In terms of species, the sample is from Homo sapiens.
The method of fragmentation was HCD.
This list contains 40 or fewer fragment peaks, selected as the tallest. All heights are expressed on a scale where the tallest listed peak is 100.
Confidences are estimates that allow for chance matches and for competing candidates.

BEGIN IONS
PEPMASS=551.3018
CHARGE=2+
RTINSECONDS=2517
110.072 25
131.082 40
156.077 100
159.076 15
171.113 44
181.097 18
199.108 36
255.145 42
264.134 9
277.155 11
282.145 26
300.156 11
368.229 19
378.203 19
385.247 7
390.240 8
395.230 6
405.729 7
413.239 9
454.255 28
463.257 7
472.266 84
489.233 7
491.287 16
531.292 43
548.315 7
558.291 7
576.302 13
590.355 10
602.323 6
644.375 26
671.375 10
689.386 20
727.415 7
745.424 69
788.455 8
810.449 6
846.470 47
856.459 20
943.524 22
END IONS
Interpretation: SAPTTLYLVH
Confidence: 0.99
Modifications: none
Precursor error: +2.2 ppm
Intensity explained: 85%
Cleavages seen: 8 of 9
From protein: Zinc finger protein 704 (ZNF704, Q6ZNC4)
Organism: Homo sapiens
Ion assignments: y1 at 156.08; y8++ at 472.27; y6 at 745.42; y7 at 846.47; int(PT-CO) at 171.11; y4 at 531.29; y2 at 255.15; a2 at 131.08; int(PT) at 199.11; int(PTT-H2O) at 282.15; y5 at 644.38; imm(H) at 110.07; y8 at 943.52; int(PTTLYL) at 689.39; y3 at 368.23; int(TLY) at 378.20; int(PT-H2O) at 181.10; int(TLYL) at 491.29; b2 at 159.08; int(PTTLY) at 576.30; int(LY) at 277.16; int(PTT) at 300.16; int(PTTL) at 413.24; int(LYL) at 390.24; y8-H2O++ at 463.26; y6-H2O at 727.42